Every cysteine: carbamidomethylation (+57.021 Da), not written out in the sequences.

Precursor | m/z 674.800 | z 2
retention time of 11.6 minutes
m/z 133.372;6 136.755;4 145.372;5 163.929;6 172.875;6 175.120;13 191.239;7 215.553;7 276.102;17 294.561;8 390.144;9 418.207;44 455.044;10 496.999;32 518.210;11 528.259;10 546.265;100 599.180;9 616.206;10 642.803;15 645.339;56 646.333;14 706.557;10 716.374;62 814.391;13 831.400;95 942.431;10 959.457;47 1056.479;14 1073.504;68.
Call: AGM(+15.99)NQDAVQNER, 0.99
Modified residues: oxidation on M3
Intensity explained: 81%
Observed mass: 1347.585 Da
Fragment matches:
175.12	y1
418.21	y3
546.27	y4
645.34	y5
716.37	y6
831.40	y7
959.46	y8
1073.50	y9
276.10	b3
390.14	b4
518.21	b5
528.26	y4-H2O
942.43	y8-NH3
1056.48	y9-NH3
616.21	b6-NH3
642.80	prec-CH4SO²⁺

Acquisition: The specimen is from Homo sapiens. Fragmentation was carried out by HCD.